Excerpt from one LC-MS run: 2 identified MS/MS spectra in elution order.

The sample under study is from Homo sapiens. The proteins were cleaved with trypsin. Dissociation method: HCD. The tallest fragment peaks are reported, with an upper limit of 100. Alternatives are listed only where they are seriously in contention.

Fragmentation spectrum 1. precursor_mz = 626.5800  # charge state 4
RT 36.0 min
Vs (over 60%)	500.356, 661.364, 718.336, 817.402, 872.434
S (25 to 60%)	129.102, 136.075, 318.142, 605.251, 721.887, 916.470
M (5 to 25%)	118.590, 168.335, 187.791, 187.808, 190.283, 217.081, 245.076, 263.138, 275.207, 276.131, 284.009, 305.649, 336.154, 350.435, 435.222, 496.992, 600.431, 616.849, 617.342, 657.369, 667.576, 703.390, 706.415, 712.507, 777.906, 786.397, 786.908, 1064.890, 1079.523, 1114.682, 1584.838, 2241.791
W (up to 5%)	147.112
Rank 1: KVTFQGVGDEEDEDEIIVPKKK
Confidence in the match: fairly high
Ion assignments: 147.112 is y1; 275.207 is y2; 500.356 is y4; 712.507 is y6; 657.369 is y11(2+); 721.887 is y12(2+); 872.434 is y15(2+); 661.364 is b6; 129.102 is y1-H2O; 777.906 is y13-NH3(2+); 1079.523 is y19-NH3(2+)

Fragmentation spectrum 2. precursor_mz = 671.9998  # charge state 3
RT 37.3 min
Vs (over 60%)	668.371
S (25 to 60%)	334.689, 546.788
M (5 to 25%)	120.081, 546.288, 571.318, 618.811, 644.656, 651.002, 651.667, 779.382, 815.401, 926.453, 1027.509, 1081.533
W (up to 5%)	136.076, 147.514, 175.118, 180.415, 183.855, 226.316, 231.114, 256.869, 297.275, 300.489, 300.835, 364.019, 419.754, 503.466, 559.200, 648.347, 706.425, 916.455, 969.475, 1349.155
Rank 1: YRQTVMFTATM(ox)PPAVER
Confidence in the match: high
Ion assignments: 175.118 is y1; 571.318 is y5; 668.371 is y6; 334.689 is y6(2+); 815.401 is y7; 916.455 is y8; 648.347 is b5; 779.382 is b6; 926.453 is b7; 1027.509 is b8; 969.475 is y9-H2O; 231.114 is internal VM; 120.081 is immonium F; 136.076 is immonium Y